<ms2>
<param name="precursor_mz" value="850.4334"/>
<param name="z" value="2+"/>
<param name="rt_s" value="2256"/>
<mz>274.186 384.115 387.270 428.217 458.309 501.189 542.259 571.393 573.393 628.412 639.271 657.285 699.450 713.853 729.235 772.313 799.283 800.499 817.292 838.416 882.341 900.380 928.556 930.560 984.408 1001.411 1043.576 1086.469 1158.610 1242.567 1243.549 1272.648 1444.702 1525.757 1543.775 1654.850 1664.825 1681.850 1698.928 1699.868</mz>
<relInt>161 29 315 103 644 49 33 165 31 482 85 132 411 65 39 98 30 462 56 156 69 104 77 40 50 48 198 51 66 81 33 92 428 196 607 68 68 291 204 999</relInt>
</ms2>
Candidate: GVVGDNDDQTAGIAIVR
Est. probability: 0.99
Elemental formula: C70H118N22O27
Calculated mass: 1698.8537 Da
Precursor error: -0.8 ppm
Matched intensity: 83%
Cleavages seen: 14 of 16
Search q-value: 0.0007
Protein: Chaperonin GroEL (groEL, B8H163)
Residues: 428-444
Neutral mass: 1698.852 Da
Residues whose order the peaks leave open: G1-V2, G4-D5
Identified fragments: 1699.868 parent, 458.309 y4, 1543.775 y15, 628.412 y6, 800.499 y8, 1444.702 y14, 699.450 y7, 387.270 y3, 1043.576 y10, 1525.757 b16, 571.393 y5, 274.186 y2, 657.285 b7, 900.380 b9, 428.217 b5, 772.313 b8, 1272.648 y12, 639.271 b7-H2O, 1242.567 b13, 928.556 y9, 1158.610 y11, 713.853 y14-H2O²⁺, 984.408 b10-NH3, 1001.411 b10, 542.259 b6

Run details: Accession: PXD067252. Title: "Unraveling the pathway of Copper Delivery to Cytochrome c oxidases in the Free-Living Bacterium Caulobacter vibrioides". This one is from Caulobacter vibrioides NA1000. Conditions of this sample: strain: NA1000; material: whole cells. Digestion was done with trypsin. Spectra from timsTOF Pro.